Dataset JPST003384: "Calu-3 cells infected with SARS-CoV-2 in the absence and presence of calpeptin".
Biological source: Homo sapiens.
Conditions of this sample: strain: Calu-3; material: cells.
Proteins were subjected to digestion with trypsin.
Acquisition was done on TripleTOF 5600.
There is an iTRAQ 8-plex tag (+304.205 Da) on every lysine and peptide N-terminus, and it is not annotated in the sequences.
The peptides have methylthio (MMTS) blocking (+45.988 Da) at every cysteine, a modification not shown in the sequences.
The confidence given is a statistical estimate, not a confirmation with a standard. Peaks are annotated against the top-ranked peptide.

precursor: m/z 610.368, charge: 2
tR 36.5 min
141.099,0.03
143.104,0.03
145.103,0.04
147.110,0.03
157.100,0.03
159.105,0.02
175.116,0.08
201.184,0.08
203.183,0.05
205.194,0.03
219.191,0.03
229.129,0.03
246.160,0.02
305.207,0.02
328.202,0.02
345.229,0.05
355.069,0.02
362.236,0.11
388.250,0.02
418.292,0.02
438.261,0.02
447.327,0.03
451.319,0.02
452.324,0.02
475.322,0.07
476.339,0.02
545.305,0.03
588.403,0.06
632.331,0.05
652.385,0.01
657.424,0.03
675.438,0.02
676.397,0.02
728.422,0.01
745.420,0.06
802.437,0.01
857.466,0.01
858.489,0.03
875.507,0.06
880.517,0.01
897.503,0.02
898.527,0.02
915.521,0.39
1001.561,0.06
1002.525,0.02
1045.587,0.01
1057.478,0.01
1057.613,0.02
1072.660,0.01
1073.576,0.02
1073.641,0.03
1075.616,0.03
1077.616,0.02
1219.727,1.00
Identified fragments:
- 175.116: y1
- 246.160: y2
- 345.229: y3
- 545.305: y5
- 632.331: y6
- 745.420: y7
- 858.489: y8
- 362.236: b1
- 475.322: b2
- 588.403: b3
- 675.438: b4
- 875.507: b6
- 229.129: y2-NH3
- 328.202: y3-NH3
- 657.424: b4-H2O
- 447.327: a2
- 1219.727: precursor
Likeliest peptide: GLLSAEVAR - confident
Calculated monoisotopic mass: 1218.7239 Da; From protein: Plectin (PLEC, Q15149); Neutral mass: 1218.721 Da